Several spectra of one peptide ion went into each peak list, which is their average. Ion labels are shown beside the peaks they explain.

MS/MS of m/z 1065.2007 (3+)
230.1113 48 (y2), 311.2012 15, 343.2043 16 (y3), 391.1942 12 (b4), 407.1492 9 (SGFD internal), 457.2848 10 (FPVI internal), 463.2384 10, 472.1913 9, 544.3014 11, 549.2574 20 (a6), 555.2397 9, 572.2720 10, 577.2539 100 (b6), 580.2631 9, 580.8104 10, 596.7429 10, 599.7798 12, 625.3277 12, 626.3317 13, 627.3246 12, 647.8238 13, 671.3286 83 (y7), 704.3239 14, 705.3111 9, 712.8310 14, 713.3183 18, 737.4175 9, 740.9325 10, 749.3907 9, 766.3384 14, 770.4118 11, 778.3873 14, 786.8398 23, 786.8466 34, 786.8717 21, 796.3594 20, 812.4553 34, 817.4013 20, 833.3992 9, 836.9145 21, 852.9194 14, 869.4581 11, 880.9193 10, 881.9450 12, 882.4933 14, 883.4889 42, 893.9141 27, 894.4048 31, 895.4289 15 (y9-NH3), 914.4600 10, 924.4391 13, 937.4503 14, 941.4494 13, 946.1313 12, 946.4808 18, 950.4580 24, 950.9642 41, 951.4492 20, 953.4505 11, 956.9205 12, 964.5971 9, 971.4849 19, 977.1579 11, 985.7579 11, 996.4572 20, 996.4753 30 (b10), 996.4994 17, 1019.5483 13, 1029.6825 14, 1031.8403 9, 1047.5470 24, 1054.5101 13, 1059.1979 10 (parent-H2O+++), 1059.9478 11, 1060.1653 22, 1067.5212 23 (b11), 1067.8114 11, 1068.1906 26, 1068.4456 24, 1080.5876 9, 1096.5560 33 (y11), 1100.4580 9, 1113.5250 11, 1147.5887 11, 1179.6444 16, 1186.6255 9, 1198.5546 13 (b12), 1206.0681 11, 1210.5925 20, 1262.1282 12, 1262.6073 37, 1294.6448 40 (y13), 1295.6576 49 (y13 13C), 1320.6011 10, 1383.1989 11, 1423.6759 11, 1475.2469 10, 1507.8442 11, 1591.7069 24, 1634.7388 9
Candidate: VSGFDAPPPQAMGSTFPVIPTPSQLPGSSLPN [0.90]
PTMs: none; Elemental formula: C144H221N35O45S; Bonds covered: 10 of 31; Order taken from the database: V1-F4, D5-A6, P7-Q10, G13-I19, P20-T21, P22-L25, P26-S29, P31-N32

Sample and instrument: This sample is of Zea mays origin. Precursor fragmentation: CID.